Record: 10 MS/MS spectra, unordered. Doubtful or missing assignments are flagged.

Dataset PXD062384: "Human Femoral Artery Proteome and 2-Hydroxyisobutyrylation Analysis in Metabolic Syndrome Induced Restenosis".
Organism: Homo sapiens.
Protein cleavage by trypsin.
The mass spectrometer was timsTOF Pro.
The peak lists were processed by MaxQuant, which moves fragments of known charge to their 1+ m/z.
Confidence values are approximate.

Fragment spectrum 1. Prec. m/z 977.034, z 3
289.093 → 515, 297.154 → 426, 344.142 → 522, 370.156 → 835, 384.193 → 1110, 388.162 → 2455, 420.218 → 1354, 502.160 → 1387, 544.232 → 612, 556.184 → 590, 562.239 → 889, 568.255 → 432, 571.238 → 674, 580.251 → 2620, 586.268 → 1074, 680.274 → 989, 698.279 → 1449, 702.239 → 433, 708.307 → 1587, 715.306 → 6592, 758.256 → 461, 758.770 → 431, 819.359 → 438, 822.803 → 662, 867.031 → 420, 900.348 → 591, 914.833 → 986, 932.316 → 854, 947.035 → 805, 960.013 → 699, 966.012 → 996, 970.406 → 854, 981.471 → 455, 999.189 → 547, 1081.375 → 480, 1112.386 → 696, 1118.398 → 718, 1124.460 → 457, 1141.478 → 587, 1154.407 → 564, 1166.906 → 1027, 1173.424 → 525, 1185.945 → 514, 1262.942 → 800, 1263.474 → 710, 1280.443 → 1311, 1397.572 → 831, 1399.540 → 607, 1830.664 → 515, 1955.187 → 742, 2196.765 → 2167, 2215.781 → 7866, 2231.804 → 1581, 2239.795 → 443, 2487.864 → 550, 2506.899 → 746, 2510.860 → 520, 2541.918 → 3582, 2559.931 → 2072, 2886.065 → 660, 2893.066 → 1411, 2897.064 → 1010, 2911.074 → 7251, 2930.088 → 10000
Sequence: QC[+57.0215]VPTEPC[+57.0215]EDAED[-18.0106]DC[+57.0215]GNDFQC[+57.0215]STGR
Probability correct: 10%
Could also be: QC[+57.0215]VPTEPC[+57.0215]EDAEDD[-18.0106]C[+57.0215]GNDFQC[+57.0215]STGR (10%); QC[+57.0215]VPTEPC[+57.0215]ED[-18.0106]AEDDC[+57.0215]GNDFQC[+57.0215]STGR (10%); QC[+57.0215]VPTEPC[+57.0215]EDAE[-18.0106]DDC[+57.0215]GNDFQC[+57.0215]STGR (5%)
Ion assignments (best match): [(289.09, "b2"), (370.16, "b3-H2O"), (388.16, "b3"), (420.22, "y4"), (502.16, "internal PC[+57.0215]ED"), (562.24, "y5-H2O"), (568.26, "b5-H2O"), (571.24, "y10 2+"), (580.25, "y5"), (586.27, "b5"), (698.28, "b6-NH3"), (702.24, "internal PC[+57.0215]EDAE"), (708.31, "y6"), (715.31, "b6"), (914.83, "y16 2+"), (970.41, "y8"), (1124.46, "y10-NH3"), (1141.48, "y10"), (1262.94, "y22-NH3 2+"), (1399.54, "b12-NH3"), (2196.77, "y19-H2O"), (2541.92, "y22")]

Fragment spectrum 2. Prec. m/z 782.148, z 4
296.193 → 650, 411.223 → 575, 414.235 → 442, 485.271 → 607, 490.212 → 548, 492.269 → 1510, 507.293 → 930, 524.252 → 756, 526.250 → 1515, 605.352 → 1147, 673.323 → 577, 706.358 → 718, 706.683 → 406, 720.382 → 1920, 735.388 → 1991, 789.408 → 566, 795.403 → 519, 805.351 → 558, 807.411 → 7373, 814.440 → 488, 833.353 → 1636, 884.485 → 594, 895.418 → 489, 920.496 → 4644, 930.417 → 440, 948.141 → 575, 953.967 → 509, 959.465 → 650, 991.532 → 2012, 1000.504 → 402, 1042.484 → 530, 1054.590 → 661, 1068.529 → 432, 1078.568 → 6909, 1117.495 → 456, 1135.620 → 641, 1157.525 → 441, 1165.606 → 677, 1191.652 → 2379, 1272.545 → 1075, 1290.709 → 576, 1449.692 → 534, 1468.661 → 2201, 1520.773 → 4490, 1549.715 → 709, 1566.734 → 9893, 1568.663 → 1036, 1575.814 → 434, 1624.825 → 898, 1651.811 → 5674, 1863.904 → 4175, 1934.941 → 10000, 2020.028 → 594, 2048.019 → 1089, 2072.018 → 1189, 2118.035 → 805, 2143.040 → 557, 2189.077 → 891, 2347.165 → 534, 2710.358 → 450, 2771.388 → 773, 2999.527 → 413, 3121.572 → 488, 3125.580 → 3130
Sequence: KVADALTNAVAHVDDMPN[+0.9840]ALSALSDLHAHK
Probability correct: 90%
Calculated monoisotopic mass: 3124.5611 Da | Intensity explained: 64% | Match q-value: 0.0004
Ion assignments: [(414.24, "b4"), (485.27, "b5"), (492.27, "y4"), (605.35, "y5"), (720.38, "y6"), (789.41, "y7-H2O"), (807.41, "y7"), (884.49, "b9"), (920.50, "y8"), (948.14, "b28 3+"), (959.47, "b19-NH3 2+"), (991.53, "y9"), (1054.59, "b11"), (1078.57, "y10"), (1191.65, "b12"), (1290.71, "b13"), (1449.69, "y28 2+"), (1520.77, "b15"), (1651.81, "b16"), (1863.90, "b18"), (1934.94, "b19"), (2020.03, "a20"), (2048.02, "b20"), (2118.04, "b21-NH3"), (2143.04, "y20"), (2189.08, "b22-NH3"), (2771.39, "b27"), (3125.58, "parent")]

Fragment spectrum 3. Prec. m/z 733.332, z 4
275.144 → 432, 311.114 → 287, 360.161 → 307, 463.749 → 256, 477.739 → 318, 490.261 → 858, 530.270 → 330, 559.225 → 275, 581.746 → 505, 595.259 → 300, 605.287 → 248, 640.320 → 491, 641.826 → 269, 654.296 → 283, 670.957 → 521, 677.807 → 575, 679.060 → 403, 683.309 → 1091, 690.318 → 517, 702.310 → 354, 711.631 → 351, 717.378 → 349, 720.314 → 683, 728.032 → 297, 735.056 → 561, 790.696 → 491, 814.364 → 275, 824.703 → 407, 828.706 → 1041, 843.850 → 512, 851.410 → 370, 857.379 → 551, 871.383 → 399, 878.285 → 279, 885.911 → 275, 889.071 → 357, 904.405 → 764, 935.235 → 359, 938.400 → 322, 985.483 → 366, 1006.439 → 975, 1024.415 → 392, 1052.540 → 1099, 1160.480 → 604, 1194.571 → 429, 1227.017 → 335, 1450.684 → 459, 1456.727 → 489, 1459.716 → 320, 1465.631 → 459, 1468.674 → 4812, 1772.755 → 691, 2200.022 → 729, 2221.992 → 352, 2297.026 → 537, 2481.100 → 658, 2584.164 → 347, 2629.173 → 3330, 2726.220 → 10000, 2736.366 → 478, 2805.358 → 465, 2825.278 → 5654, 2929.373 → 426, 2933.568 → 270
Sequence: VPFDAATLH[+57.0215]TSTAMAAQHGMDDDGTGQK
Probability correct: 15%
Could also be: VPFDAATLHTSTAM[+57.0215]AAQHGMDDDGTGQK (10%)
Ion assignments (best match): [(490.26, "y5"), (530.27, "b5"), (605.29, "y6"), (702.31, "y7-H2O"), (720.31, "y7"), (814.36, "b23 3+"), (824.70, "y24 3+"), (885.91, "b17 2+"), (1160.48, "y11")]

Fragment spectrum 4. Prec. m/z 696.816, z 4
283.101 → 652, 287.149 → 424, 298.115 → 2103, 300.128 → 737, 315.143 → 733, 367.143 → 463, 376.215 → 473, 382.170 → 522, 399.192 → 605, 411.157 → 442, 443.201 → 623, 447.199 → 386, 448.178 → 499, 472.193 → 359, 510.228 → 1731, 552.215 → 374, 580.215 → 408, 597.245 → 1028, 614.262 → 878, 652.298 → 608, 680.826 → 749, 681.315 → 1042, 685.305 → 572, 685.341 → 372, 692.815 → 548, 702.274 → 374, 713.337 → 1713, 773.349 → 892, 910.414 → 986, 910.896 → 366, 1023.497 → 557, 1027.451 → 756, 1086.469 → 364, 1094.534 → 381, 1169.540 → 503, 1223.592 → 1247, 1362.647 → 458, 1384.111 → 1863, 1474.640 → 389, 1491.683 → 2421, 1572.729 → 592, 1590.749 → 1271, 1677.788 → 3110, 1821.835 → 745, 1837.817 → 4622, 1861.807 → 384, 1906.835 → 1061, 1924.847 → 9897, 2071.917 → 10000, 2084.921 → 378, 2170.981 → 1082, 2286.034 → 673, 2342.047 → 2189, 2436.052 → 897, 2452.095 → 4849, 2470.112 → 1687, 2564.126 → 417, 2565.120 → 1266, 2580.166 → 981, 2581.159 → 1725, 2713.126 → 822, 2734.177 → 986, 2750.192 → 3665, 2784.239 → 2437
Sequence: WQQGNVFSC[+57.0215]SVMHEALHN[-17.0265]HYTQK
Probability correct: 70%
Ion assignments: [(287.15, "a2"), (298.12, "b2-NH3"), (300.13, "internal QGN"), (315.14, "b2"), (376.22, "y3"), (443.20, "b3"), (447.20, "y7-NH3 2+"), (597.25, "b5-NH3"), (614.26, "b5"), (680.83, "y11 2+"), (685.34, "a6"), (713.34, "b6"), (773.35, "y6"), (910.41, "y7"), (910.90, "y15-NH3 2+"), (1023.50, "y8"), (1027.45, "y17-H2O 2+"), (1094.53, "y9"), (1223.59, "y10"), (1474.64, "y12-NH3"), (1491.68, "y12"), (1572.73, "y13-H2O"), (1590.75, "y13"), (1677.79, "y14"), (1837.82, "y15"), (1906.84, "y16-H2O"), (1924.85, "y16"), (2071.92, "y17"), (2170.98, "y18"), (2342.05, "y20"), (2452.10, "y21-H2O"), (2470.11, "y21"), (2580.17, "y22-H2O"), (2581.16, "y22-NH3"), (2784.24, "parent")]

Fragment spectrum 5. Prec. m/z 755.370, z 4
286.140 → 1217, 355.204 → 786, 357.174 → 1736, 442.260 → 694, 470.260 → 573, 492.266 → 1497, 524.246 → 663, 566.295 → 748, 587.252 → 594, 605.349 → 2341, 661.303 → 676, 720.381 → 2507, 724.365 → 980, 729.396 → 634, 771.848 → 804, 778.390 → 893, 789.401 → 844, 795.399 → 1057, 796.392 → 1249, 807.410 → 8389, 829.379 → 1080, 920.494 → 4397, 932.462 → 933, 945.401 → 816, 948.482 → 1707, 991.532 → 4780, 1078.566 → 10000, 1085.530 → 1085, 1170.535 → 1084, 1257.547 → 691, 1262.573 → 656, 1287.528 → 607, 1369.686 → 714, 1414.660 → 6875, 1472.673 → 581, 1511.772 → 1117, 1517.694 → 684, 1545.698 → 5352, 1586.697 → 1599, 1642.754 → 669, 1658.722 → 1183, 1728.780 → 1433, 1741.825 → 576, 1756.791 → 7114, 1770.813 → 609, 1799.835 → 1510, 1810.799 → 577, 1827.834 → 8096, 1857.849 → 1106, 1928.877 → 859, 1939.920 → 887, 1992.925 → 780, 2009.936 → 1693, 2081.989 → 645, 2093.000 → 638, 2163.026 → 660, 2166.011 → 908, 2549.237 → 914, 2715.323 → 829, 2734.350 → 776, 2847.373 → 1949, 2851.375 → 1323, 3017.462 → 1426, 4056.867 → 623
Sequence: VADALTNAVAHVDDMPNALSALSDLHAHK + a sodium ion in place of a proton (+21.982 Da) (site open)
Probability correct: 90%
Ion assignments: [(286.14, "b3"), (355.20, "y3"), (357.17, "b4"), (470.26, "b5"), (492.27, "y4"), (605.35, "y5"), (720.38, "y6"), (789.40, "y7-H2O"), (807.41, "y7"), (920.49, "y8"), (991.53, "y9"), (1078.57, "y10"), (1414.66, "b14"), (1517.69, "a15"), (1545.70, "b15"), (1642.75, "b16"), (1741.83, "y16"), (1756.79, "b17"), (1799.84, "a18"), (1810.80, "b18-NH3"), (1827.83, "b18"), (2009.94, "b20-H2O"), (2093.00, "y19"), (2549.24, "y24"), (2715.32, "y26-H2O")]

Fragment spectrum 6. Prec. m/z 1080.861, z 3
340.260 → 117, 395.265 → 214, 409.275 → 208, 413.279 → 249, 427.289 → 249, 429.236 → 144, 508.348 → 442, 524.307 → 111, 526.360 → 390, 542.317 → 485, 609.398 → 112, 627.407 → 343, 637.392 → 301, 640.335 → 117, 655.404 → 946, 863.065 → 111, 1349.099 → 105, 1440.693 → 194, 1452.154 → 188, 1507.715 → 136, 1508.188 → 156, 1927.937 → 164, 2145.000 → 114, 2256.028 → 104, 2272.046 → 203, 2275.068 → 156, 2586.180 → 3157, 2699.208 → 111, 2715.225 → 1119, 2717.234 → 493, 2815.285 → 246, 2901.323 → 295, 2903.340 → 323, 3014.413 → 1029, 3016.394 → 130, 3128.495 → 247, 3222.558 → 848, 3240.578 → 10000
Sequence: ILLSVEPTDQGC[+57.0215]YPLNN[+0.9840]HLFC[+57.0215]KPC[+57.0215]HVK
Probability correct: 80%
Ion assignments: [(340.26, "b3"), (413.28, "internal LLSV"), (427.29, "b4"), (429.24, "internal LSVE"), (508.35, "b5-H2O"), (526.36, "b5"), (627.41, "a6"), (637.39, "b6-H2O"), (655.40, "b6"), (1349.10, "y22-H2O 2+"), (1440.69, "y11"), (1507.72, "y25 2+"), (1927.94, "y15"), (2145.00, "y17"), (2256.03, "y18-NH3"), (2586.18, "y21"), (2715.23, "y22"), (2901.32, "y24"), (3014.41, "y25"), (3240.58, "parent")]

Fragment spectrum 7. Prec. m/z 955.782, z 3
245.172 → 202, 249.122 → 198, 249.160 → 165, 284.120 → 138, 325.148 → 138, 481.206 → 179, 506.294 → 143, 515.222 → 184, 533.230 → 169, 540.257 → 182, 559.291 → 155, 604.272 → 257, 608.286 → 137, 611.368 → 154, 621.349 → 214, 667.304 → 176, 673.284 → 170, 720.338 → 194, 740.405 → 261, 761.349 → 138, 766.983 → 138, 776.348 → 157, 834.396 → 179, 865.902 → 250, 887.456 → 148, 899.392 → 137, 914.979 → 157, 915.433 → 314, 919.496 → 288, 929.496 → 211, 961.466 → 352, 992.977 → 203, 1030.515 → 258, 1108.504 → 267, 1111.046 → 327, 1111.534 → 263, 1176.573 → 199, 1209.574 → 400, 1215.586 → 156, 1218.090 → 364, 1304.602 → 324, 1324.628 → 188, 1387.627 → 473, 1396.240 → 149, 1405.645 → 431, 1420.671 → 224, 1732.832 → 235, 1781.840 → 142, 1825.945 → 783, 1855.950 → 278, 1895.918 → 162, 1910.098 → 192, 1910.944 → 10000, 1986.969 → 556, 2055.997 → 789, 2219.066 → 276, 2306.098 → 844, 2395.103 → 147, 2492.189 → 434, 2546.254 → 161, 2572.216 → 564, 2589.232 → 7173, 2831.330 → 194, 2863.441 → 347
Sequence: FEPGQSYAGVVQYSHSQMQ[+0.9840]EHVSLR
Probability correct: 60%
Could also be: FEPGQSYAGVVQYSHSQ[+0.9840]MQEHVSLR (25%)
Ion assignments (best match): [(249.12, "a2"), (604.27, "internal PGQSYA"), (608.29, "y10 2+"), (611.37, "y5"), (720.34, "y12 2+"), (740.41, "y6"), (865.90, "y14 2+"), (915.43, "y15 2+"), (1111.53, "y9-NH3"), (1209.57, "y21-NH3 2+"), (1215.59, "y10"), (1218.09, "y21 2+"), (1910.94, "y16-H2O"), (2492.19, "y22"), (2572.22, "y23-NH3"), (2589.23, "y23")]

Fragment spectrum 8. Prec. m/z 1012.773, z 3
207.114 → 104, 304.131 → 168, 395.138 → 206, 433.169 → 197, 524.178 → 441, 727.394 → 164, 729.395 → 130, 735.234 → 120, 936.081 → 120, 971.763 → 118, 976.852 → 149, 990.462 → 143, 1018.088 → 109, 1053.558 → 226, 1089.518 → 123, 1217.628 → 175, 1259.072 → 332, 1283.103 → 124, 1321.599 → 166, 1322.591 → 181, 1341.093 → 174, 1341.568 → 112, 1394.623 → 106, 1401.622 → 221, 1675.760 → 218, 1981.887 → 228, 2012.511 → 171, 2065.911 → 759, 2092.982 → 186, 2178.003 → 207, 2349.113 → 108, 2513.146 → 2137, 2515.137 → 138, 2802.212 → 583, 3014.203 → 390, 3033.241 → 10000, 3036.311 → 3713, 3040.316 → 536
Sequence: AYC[+57.0215]EPC[+57.0215]YINTLEQC[+57.0215]N[+0.9840]VC[+57.0215]SKPIMER
Probability correct: 70%
Could also be: AYC[+57.0215]EPC[+57.0215]YIN[+0.9840]TLEQC[+57.0215]NVC[+57.0215]SKPIMER (5%)
Ion assignments (best match): [(207.11, "a2"), (395.14, "b3"), (524.18, "b4"), (990.46, "y16 2+"), (1321.60, "y21 2+"), (1394.62, "y11"), (1401.62, "y22 2+"), (2092.98, "y17"), (2513.15, "y20"), (2802.21, "y22"), (3036.31, "parent")]

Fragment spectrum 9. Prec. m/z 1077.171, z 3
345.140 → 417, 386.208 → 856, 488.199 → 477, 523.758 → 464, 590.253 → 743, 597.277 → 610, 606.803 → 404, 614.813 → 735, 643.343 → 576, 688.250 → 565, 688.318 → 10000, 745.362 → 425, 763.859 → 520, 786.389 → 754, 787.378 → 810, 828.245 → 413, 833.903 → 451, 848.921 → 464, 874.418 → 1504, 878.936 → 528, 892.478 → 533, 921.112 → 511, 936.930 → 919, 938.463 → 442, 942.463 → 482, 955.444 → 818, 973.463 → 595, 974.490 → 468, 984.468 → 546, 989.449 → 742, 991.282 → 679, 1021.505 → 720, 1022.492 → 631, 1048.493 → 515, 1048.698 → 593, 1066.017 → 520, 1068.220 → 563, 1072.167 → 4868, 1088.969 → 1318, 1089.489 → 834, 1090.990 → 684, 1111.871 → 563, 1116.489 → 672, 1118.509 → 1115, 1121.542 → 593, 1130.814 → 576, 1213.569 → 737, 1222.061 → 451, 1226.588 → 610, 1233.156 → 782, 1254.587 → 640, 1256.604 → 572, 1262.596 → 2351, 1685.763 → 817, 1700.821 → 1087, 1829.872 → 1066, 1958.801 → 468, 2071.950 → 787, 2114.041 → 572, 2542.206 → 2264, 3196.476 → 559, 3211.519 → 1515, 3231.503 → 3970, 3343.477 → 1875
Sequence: QKQEEESLGQVTDQVEVNAQN[+0.9840]SVPDEEAK
Probability correct: 70%
Could also be: QKQEEESLGQVTDQ[+0.9840]VEVNAQNSVPDEEAK (5%)
Ion assignments (best match): [(345.14, "internal TDQ"), (386.21, "internal KQE"), (688.32, "y6"), (787.38, "y7"), (874.42, "y8"), (936.93, "y17 2+"), (955.44, "b8-NH3"), (989.45, "y9"), (1021.51, "b18 2+"), (1048.49, "b19-NH3 2+"), (1213.57, "b22-NH3 2+"), (1222.06, "b22 2+"), (1256.60, "b11"), (1262.60, "b23-H2O 2+"), (2542.21, "b23")]

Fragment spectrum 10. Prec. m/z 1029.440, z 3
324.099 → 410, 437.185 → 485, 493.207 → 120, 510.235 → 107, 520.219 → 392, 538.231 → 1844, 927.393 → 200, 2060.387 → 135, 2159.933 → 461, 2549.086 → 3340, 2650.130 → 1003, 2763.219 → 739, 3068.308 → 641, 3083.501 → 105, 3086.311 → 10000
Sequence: YC[+57.0215]LTPEYPELGEPAHNHHAHN[+0.9840]YYN[+0.9840]SA
Probability correct: 20%
Could also be: YC[+57.0215]LTPEYPELGEPAHN[+0.9840]HHAHN[+0.9840]YYNSA (20%); YC[+57.0215]LTPEYPELGEPAHN[+0.9840]HHAHNYYN[+0.9840]SA (15%)
Ion assignments (best match): [(324.10, "b2"), (437.19, "b3"), (520.22, "b4-H2O"), (538.23, "b4"), (927.39, "b7"), (2159.93, "y19"), (2549.09, "y22"), (2650.13, "y23"), (2763.22, "y24"), (3086.31, "parent")]